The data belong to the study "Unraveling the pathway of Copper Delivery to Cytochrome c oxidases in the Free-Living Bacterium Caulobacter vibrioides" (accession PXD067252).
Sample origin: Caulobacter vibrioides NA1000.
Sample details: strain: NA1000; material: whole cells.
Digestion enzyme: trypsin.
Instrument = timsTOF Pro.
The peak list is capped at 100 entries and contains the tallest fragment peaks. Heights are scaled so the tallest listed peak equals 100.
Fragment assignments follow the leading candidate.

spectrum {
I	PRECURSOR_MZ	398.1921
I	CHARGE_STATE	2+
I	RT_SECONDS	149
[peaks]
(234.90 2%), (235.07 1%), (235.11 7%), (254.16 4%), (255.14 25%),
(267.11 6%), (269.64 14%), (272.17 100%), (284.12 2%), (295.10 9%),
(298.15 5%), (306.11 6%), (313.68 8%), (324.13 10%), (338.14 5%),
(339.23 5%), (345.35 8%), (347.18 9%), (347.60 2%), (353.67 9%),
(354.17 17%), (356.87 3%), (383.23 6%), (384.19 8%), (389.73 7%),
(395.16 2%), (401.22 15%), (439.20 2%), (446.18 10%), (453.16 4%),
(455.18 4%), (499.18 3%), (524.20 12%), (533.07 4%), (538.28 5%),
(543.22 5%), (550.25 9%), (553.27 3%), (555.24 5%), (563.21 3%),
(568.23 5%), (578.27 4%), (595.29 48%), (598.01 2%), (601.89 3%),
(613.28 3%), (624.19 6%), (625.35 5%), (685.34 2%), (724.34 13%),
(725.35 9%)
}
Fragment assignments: y2 272.17; y3 401.22; y4 538.28; y4^2 269.64; y5 595.29; y5^2 298.15; y6 724.34; b4 395.16; b5 524.20; y2-H2O 254.16; y2-NH3 255.14; y3-NH3 384.19; y5-NH3 578.27; y6-H2O^2 353.67; int. HE 267.11
First choice: AEGHEPR [confident, 99%]
Elemental formula: C32H50N12O12; Monoisotopic mass: 794.3671 Da; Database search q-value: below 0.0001; Protein match: Glycerol kinase (glpK, A0A0H3C917); Location: 116-122; Species: Caulobacter vibrioides; Order not shown by the fragments: P6-R7